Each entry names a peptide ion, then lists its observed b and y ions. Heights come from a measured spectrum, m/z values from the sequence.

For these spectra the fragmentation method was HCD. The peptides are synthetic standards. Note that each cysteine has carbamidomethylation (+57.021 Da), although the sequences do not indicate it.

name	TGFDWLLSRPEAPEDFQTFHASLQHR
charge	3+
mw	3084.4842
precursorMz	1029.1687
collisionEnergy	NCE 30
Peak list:
(159.076,0.080) b(2);
(175.119,0.390) y(1);
(306.145,0.040) b(3);
(312.178,0.200) y(2);
(421.172,0.320) b(4);
(424.728,0.520) y(7)^2;
(440.236,0.190) y(3);
(498.262,0.200) y(8)^2;
(548.786,0.200) y(9)^2;
(553.320,0.150) y(4);
(607.251,0.160) b(5);
(612.815,0.090) y(10)^2;
(640.353,0.620) y(5);
(686.349,0.550) y(11)^2;
(687.346,0.130) b(12)^2;
(711.390,1.000) y(6);
(720.335,0.190) b(6);
(743.863,0.090) y(12)^2;
(800.394,0.030) b(14)^2;
(833.419,0.090) b(7);
(848.449,0.950) y(7);
(856.911,0.270) y(14)^2;
(857.907,0.120) b(15)^2;
(892.429,0.150) y(15)^2;
(931.441,0.040) b(16)^2;
(995.517,0.600) y(8);
(1005.477,0.240) y(17)^2;
(1045.995,0.040) b(18)^2;
(1076.552,0.280) b(9);
(1083.527,0.090) y(18)^2;
(1096.565,0.550) y(9);
(1119.529,0.040) b(19)^2;
(1127.043,0.260) y(19)^2;
(1183.585,0.320) y(20)^2;
(1188.058,0.160) b(20)^2;
(1223.577,0.060) b(21)^2;
(1224.623,0.240) y(10);
(1240.127,0.200) y(21)^2;
(1302.648,0.180) b(11);
(1333.167,0.080) y(22)^2;
(1371.692,0.130) y(11);
(1373.685,0.320) b(12);
(1387.664,0.110) b(24)^2;
(1390.681,0.140) y(23)^2;
(1456.194,0.040) b(25)^2;
(1599.780,0.040) b(14);
(1714.807,0.150) b(15)

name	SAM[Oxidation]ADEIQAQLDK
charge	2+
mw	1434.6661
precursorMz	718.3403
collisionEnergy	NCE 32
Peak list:
(147.113,0.360) y(1);
(159.076,0.310) b(2);
(262.140,0.560) y(2);
(306.112,0.740) b(3);
(375.224,0.550) y(3);
(377.149,0.160) b(4);
(492.176,0.140) b(5);
(503.282,0.350) y(4);
(574.320,0.740) y(5);
(621.218,0.180) b(6);
(639.306,0.130) y(11)^2;
(702.378,0.740) y(6);
(734.303,0.080) b(7);
(815.462,0.640) y(7);
(944.505,0.530) y(8);
(1059.532,0.960) y(9);
(1130.569,1.000) y(10);
(1277.604,0.090) y(11)

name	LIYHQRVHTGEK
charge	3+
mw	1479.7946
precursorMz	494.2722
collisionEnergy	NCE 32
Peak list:
(147.113,0.060) y(1);
(227.175,0.100) b(2);
(276.155,0.010) y(2);
(333.177,0.050) y(3);
(413.730,0.020) y(7)^2;
(434.225,0.090) y(4);
(477.759,0.090) y(8)^2;
(524.296,0.010) b(8)^2;
(546.289,0.300) y(9)^2;
(571.283,0.040) y(5);
(603.331,0.010) b(10)^2;
(627.821,1.000) y(10)^2;
(667.852,0.040) b(11)^2;
(670.352,0.020) y(6);
(684.363,0.270) y(11)^2;
(954.512,0.060) y(8)

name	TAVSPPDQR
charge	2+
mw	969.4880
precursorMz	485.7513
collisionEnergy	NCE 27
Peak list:
(173.092,0.600) b(2);
(272.160,0.250) b(3);
(303.178,0.180) y(2);
(306.659,0.800) y(5)^2;
(350.175,0.130) y(6)^2;
(359.193,0.150) b(4);
(399.709,0.040) y(7)^2;
(418.204,0.020) y(3);
(515.257,0.130) y(4);
(612.310,0.840) y(5);
(699.342,1.000) y(6);
(798.410,0.390) y(7)

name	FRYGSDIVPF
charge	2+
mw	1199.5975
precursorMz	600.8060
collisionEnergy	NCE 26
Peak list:
(166.086,0.010) y(1);
(263.139,0.980) y(2);
(362.207,0.020) y(3);
(420.206,0.010) b(7)^2;
(469.740,0.010) b(8)^2;
(726.321,0.050) b(6);
(839.405,0.130) b(7);
(938.473,1.000) b(8)

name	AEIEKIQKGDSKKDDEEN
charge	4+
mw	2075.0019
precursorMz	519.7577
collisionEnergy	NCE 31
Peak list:
(133.061,0.620) y(1);
(201.087,0.640) b(2);
(262.103,0.030) y(2);
(314.171,0.050) b(3);
(443.214,0.030) b(4);
(482.715,0.230) y(8)^2;
(499.287,0.020) b(9)^2;
(545.272,0.120) y(14)^3;
(556.801,0.220) b(10)^2;
(562.628,0.050) b(15)^3;
(568.739,0.030) y(10)^2;
(588.287,0.170) y(15)^3;
(600.317,0.040) b(11)^2;
(605.643,0.130) b(16)^3;
(625.981,1.000) y(16)^3;
(632.786,0.030) y(11)^2;
(648.657,0.480) b(17)^3;
(668.996,0.180) y(17)^3;
(684.393,0.020) b(6);
(696.815,0.040) y(12)^2;
(749.295,0.020) y(6);
(753.358,0.070) y(13)^2;
(812.451,0.020) b(7);
(817.405,0.160) y(14)^2;
(881.926,0.060) y(15)^2;
(907.960,0.020) b(16)^2;
(1136.470,0.020) y(10)

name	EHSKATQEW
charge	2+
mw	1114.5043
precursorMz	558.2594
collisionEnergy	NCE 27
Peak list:
(205.097,0.800) y(1);
(267.109,0.750) b(2);
(334.140,0.260) y(2);
(354.141,0.090) b(3);
(391.693,0.090) b(7)^2;
(456.215,0.600) b(8)^2;
(462.198,0.080) y(3);
(482.236,0.050) b(4);
(493.738,0.440) y(8)^2;
(553.273,0.120) b(5);
(563.246,0.080) y(4);
(654.321,0.110) b(6);
(762.378,0.130) y(6);
(782.379,0.360) b(7);
(849.410,1.000) y(7);
(911.422,0.570) b(8)

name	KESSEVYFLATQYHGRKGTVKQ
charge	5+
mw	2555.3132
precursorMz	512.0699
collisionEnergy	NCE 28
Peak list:
(147.076,0.130) y(1);
(173.092,0.030) b(3)^2;
(258.145,0.040) b(2);
(275.171,0.050) y(2);
(281.129,0.020) b(5)^2;
(345.177,0.030) b(3);
(412.195,0.040) b(7)^2;
(432.209,0.030) b(4);
(434.574,0.020) y(11)^3;
(437.267,0.070) y(8)^2;
(468.257,0.300) y(12)^3;
(485.729,0.020) b(8)^2;
(491.936,0.670) y(13)^3;
(505.796,0.120) y(9)^2;
(529.630,0.800) y(14)^3;
(561.251,0.630) b(5);
(578.653,0.600) y(15)^3;
(587.328,0.170) y(10)^2;
(633.008,0.150) y(16)^3;
(651.357,0.160) y(11)^2;
(660.320,0.890) b(6);
(701.881,0.440) y(12)^2;
(737.400,1.000) y(13)^2;
(793.942,0.380) y(14)^2;
(823.383,0.310) b(7);
(867.476,0.070) y(15)^2;
(970.452,0.080) b(8);
(1010.585,0.020) y(9)

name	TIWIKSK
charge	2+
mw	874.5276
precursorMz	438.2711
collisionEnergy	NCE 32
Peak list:
(147.113,0.050) y(1);
(215.139,0.240) b(2);
(234.145,0.230) y(2);
(331.205,0.120) y(5)^2;
(362.240,0.560) y(3);
(387.747,0.040) y(6)^2;
(401.218,0.030) b(3);
(475.324,0.290) y(4);
(661.403,1.000) y(5);
(774.487,0.020) y(6)